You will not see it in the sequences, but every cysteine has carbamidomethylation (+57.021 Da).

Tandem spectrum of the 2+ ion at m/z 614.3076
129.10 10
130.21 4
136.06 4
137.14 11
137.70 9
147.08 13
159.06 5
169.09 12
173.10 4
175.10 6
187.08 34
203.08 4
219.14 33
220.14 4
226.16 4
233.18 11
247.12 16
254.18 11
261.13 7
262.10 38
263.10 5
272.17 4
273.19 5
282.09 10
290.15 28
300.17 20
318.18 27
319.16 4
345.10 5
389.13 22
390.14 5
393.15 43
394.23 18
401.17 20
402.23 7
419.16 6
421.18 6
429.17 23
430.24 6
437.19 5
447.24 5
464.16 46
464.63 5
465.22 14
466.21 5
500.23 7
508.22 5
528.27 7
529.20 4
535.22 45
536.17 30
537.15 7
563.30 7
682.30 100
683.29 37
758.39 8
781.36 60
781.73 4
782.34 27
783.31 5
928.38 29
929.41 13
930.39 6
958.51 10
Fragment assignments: y1 147.08, y2 262.10, y3 393.15, y4 464.16, y5 535.22, y6 682.30, y7 781.36, y8 928.38, b2 187.08, b3 300.17, b4 447.24, y1-H2O 129.10, b2-H2O 169.09, b3-H2O 282.09, b4-H2O 429.17, b5-H2O 528.27, a2 159.06, a3 272.17, a4 419.16, b4-H2O iso1 430.24, y6 iso1 683.29, y8 iso1 929.41
Best candidate: EGLFVFAAMDK
Certainty: very high
Chemical formula: C57H86N12O16S
Calculated monoisotopic mass: 1226.6005 Da
Mass error: +0.1 ppm
Explained intensity: 57%
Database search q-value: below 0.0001
Species: Trichodesmium erythraeum
Measured neutral mass: 1226.601 Da
Residues whose order the peaks leave open: E1-G2

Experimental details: Organism: Trichodesmium erythraeum IMS101. Sample details: strain: IMS101. Proteolysis was carried out with trypsin. Acquired on Orbitrap Fusion. MS2 resolution: low (0.5 m/z tolerance).